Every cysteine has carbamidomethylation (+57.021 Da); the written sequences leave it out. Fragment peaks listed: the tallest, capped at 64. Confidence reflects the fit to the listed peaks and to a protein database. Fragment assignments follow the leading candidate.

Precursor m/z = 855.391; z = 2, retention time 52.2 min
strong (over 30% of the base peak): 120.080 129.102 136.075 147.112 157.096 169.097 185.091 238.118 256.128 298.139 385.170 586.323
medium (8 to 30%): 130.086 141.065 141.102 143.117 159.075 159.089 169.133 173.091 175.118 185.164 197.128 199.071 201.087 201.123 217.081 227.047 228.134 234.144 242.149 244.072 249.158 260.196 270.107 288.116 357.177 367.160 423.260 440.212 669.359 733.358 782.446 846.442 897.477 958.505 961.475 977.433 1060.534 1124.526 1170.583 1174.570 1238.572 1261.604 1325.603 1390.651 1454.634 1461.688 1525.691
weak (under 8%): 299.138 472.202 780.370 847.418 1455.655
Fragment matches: {"147.112": "y1", "260.196": "y2", "423.260": "y3", "586.323": "y4", "733.358": "y5", "846.442": "y6", "961.475": "y7", "1124.526": "y8", "1238.572": "y9", "1325.603": "y10", "1454.634": "y11", "1525.691": "y12", "185.091": "b2", "256.128": "b3", "385.170": "b4", "472.202": "b5", "977.433": "b9", "129.102": "y1-18", "130.086": "y1-17", "669.359": "y5-64", "782.446": "y6-64", "1060.534": "y8-64", "1174.570": "y9-64", "1261.604": "y10-64", "1390.651": "y11-64", "1461.688": "y12-64", "238.118": "b3-18", "367.160": "b4-18", "157.096": "a2", "228.134": "a3", "357.177": "a4", "141.102": "PA-28 internal", "169.097": "PA internal", "173.091": "AE-28 internal", "199.071": "ES-18 internal", "201.087": "AE internal", "217.081": "ES internal", "270.107": "AES-18 internal", "288.116": "AES internal", "298.139": "PAE internal", "136.075": "Imm-Y"}
Peptide call: SPAESNYDLM[Oxidation]YYLK - 0.99
Modified residues: oxidation on M10
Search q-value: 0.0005
Source protein: Uncharacterized protein (PTTT1_LOCUS47325, A0A8J9T5D2)
Location: 12-25
Observed mass: 1708.767 Da
Order not shown by the fragments: S1-P2

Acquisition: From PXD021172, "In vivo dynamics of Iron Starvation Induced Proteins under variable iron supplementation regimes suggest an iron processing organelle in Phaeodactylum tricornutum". Sample source (organism): Phaeodactylum tricornutum. Sample conditions: material: cells. Peptides were generated by digestion with trypsin. Acquisition instrument: Q Exactive Plus.